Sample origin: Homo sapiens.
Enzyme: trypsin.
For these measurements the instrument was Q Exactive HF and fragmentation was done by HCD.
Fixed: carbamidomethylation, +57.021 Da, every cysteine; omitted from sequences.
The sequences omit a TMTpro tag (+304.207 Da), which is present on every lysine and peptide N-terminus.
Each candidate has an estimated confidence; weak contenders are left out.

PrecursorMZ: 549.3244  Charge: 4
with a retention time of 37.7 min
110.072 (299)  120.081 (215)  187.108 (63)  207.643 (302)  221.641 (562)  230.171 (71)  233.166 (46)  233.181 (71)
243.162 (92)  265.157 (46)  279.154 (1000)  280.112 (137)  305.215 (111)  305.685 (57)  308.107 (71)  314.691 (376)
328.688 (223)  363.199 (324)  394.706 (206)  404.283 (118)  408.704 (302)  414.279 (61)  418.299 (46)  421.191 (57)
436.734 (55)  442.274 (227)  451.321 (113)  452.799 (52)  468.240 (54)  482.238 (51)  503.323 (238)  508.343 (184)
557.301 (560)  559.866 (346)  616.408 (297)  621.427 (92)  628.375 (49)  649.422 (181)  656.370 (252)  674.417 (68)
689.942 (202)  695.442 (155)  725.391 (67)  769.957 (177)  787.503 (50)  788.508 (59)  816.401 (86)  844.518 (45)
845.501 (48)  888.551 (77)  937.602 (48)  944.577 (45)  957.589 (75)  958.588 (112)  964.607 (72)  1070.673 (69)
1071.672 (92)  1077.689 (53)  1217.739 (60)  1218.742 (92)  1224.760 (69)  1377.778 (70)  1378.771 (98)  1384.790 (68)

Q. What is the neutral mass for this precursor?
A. A neutral mass of 2193.268 Da follows from (m/z − 1.00728) × 4.

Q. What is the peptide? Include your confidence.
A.
- HDVCFLITVRPTK 99%

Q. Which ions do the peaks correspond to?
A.
110.07  imm H
120.08  imm F
221.64  b1++
279.15  b2++
280.11  int(CF-CO)
305.22  intact tag
308.11  int(CF)
328.69  b3++
408.70  b4++
414.28  a1
421.19  int(CFL)
442.27  b1
451.32  y1
452.80  y5++
482.24  b5++
503.32  y6++
557.30  b2
559.87  y7++
616.41  y8++
628.38  a3
649.42  y3
656.37  b3
689.94  y9++
769.96  y10++
816.40  b4